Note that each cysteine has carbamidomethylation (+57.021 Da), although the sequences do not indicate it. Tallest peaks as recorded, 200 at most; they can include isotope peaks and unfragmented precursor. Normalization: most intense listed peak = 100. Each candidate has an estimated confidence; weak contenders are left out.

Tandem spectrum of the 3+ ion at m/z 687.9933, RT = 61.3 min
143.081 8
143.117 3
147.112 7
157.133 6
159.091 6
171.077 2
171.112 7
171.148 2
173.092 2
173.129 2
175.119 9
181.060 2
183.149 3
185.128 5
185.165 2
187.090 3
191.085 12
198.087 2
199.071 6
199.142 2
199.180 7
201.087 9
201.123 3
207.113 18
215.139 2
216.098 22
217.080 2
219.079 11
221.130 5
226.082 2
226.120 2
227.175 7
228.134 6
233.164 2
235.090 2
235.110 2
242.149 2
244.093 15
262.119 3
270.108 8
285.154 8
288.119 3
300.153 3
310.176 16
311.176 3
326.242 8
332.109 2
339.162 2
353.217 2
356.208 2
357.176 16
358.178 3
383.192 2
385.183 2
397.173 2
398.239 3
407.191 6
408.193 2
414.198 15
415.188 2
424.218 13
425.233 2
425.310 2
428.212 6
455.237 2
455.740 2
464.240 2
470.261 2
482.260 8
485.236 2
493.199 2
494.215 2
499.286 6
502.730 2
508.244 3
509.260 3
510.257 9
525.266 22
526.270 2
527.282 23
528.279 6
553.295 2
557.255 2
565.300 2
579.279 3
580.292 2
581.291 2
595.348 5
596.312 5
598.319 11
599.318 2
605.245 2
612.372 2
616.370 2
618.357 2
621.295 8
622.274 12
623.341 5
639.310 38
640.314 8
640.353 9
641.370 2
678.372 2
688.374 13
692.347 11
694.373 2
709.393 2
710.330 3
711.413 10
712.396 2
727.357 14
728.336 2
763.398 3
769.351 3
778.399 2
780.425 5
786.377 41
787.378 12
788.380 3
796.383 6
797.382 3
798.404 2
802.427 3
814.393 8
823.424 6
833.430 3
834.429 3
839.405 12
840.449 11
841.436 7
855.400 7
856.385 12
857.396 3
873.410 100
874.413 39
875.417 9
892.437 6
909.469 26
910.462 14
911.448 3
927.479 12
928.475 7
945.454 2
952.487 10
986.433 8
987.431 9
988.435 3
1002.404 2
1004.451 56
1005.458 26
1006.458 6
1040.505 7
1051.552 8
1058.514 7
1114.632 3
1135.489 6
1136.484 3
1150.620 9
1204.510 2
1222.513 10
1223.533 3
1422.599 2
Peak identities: y1 +K at 147.112; y2 +Y at 310.176; y3 +N at 424.218; y4 +T at 525.266; y5 +N at 639.310; y6 +F at 786.377; y8 +M[Oxidation]A at 1004.451; y8++ at 502.730; y9 +M at 1135.489; y10 +S at 1222.513; y12 +AE at 1422.599; b2 +VA at 171.112; b4 +IN at 398.239; b5 +E at 527.282; b8 +LAE at 840.449; b9 +S at 927.479; b10 +M at 1058.514; y3-NH3 at 407.191; y4-NH3 at 508.244; y5-H2O at 621.295; y5-NH3 at 622.274; y6-NH3 at 769.351; y6-NH3++ at 385.183; y7-H2O at 839.405; y8-H2O at 986.433; y8-NH3 at 987.431; y8-NH3++ at 494.215; y10-H2O at 1204.510; b5-NH3 at 510.257; b6-NH3 at 623.341; b7-NH3 at 694.373; b8-NH3 at 823.424; b9-H2O at 909.469; b9-NH3 at 910.462; b10-H2O at 1040.505; a2 at 143.117; a5 at 499.286; internal AI-CO at 157.133; internal AE-CO at 173.092; internal AI at 185.128; internal SM-CO at 191.085; internal NT-H2O at 198.087; internal ES-H2O at 199.071; internal AE at 201.087; internal NT at 216.098; internal ES at 217.080; internal SM at 219.079; internal NE-H2O at 226.082; internal IN at 228.134; internal NE at 244.093; internal FN at 262.119; internal AES-H2O at 270.108; internal AES at 288.119; internal INE at 357.176; internal AINE at 428.212; internal INEL at 470.261; internal INE M+1 at 358.178; y3-NH3 M+1 at 408.193; y4 M+1 at 526.270; y5 M+1 at 640.314; y6 M+1 at 787.378; y6 M+2 at 788.380; b9 M+1 at 928.475; y8-NH3 M+1 at 988.435; y8 M+1 at 1005.458; y8 M+2 at 1006.458; y9 M+1 at 1136.484
Plausible peptides: {"VAINELAESMM[Oxidation]AFNTNYK": "99%"}
Modifications: oxidation on M11 | Molecular formula: C89H140N22O30S2 | Calculated monoisotopic mass: 2060.9547 Da | Precursor error: +1.6 ppm | Explained intensity: 54%
Likely interfering peptide: LIVVIFPSFGER, 2+, precursor 688.90. Ions: y1 at 175.119; b2 at 227.175; b3 at 326.242; b4 at 425.310; y8 at 952.487; y9 at 1051.552; y10 at 1150.620

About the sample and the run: Digestion was done with trypsin. These spectra were measured on Q Exactive HF.